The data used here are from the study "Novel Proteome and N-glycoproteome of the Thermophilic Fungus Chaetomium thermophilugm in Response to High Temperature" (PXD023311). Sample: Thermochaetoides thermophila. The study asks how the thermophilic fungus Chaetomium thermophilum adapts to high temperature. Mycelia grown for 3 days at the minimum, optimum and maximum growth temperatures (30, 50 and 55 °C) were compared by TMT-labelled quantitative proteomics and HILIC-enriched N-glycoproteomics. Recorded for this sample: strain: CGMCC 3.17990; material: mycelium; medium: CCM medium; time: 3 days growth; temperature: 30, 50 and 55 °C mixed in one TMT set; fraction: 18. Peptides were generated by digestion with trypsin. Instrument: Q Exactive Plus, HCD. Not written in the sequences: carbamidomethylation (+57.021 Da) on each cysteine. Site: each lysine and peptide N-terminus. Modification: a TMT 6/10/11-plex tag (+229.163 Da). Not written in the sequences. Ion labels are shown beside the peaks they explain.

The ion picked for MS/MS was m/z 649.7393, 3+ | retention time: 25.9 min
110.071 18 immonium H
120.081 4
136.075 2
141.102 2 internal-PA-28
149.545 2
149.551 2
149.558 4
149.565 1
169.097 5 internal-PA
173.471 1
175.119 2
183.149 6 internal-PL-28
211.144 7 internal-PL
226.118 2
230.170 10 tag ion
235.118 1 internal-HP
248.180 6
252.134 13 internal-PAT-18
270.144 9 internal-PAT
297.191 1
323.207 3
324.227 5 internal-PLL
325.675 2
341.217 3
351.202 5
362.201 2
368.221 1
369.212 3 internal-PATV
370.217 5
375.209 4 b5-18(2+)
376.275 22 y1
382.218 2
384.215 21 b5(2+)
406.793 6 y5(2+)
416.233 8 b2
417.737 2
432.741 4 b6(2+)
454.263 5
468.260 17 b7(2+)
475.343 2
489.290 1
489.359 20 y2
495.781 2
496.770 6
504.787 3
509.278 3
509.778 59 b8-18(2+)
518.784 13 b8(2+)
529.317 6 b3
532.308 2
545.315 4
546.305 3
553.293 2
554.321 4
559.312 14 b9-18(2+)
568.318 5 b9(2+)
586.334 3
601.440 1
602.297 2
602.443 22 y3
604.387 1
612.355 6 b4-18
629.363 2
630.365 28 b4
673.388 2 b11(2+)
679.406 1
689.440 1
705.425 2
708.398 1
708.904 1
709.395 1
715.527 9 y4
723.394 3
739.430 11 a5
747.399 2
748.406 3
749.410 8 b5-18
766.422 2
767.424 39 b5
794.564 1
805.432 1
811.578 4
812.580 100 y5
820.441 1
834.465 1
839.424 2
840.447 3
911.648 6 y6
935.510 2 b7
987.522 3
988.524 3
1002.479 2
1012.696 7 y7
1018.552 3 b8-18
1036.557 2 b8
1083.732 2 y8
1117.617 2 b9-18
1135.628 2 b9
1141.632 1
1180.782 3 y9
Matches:
#1 ADITHPATVPLLLK (almost certain)
Formula: C85[13C]8H157N19[15N]2O23
Theoretical neutral mass: 1946.1970 Da
Bond coverage: 12 of 13
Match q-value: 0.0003
Protein: Putative tRNA (cytidine(32)/guanosine(34)-2'-O)-methyltransferase (CTHT_0040920, G0SA41)
Residues: 155-168
Species: Chaetomium thermophilum
Measured neutral mass: 1946.196 Da